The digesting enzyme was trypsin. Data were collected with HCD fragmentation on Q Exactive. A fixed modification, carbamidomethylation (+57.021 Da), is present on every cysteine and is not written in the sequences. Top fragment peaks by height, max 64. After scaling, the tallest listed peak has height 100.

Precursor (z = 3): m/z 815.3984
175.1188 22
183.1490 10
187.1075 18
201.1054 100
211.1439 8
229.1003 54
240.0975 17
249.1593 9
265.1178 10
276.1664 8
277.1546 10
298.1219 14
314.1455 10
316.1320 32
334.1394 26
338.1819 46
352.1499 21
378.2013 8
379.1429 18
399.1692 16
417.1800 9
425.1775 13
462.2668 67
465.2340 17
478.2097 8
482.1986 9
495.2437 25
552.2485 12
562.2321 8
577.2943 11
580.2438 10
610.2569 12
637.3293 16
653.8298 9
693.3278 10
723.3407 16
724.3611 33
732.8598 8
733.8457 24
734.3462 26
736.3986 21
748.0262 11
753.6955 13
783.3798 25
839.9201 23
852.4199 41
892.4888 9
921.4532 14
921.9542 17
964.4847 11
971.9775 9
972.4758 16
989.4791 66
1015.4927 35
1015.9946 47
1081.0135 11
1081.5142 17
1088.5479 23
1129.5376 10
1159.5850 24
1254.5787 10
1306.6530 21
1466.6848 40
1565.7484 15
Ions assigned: internal PM-28 at 201.1054 | y4 at 462.2668 | y8 at 989.4791 | internal PM at 229.1003 | y17^2 M+1 at 1015.9946 | y7 at 852.4199 | y12 at 1466.6848 | y17^2 at 1015.4927 | y6 at 724.3611 | internal PMS at 316.1320 | internal STY-18 at 334.1394 | y12^2 M+1 at 734.3462 | y8^2 at 495.2437 | y13^2 at 783.3798 | y10 at 1159.5850 | y12^2 at 733.8457 | y9 at 1088.5479 | y14^2 at 839.9201 | y1 at 175.1188 | y11 at 1306.6530 | internal STY at 352.1499 | internal CFA at 379.1429 | b2 at 187.1075 | internal STYL at 465.2340 | y18^2 M+1 at 1081.5142 | y15^2 M+1 at 921.9542 | y16^2 M+1 at 972.4758 | y13 at 1565.7484 | internal PMS-18 at 298.1219 | y15^2 at 921.4532 | y18^2 at 1081.0135 | y5 at 577.2943 | internal PMSTY at 580.2438 | internal YL at 277.1546 | internal TY at 265.1178 | internal PMSTYL at 693.3278 | y19^2 at 1129.5376 | y16^2 at 971.9775 | internal PMST at 417.1800 | internal YL-28 at 249.1593 | y11^2 at 653.8298 | internal VCFA at 478.2097 | y2 at 276.1664 | internal TYL at 378.2013
Possible sequences:
#1 SVPMSTYLVCFAVHQFDSVTR (99%)
Mass error: +2.8 ppm
Bond coverage: 18 of 20
Observed mass: 2443.173 Da
Residues the ladder does not order: S1-V2, S18-V19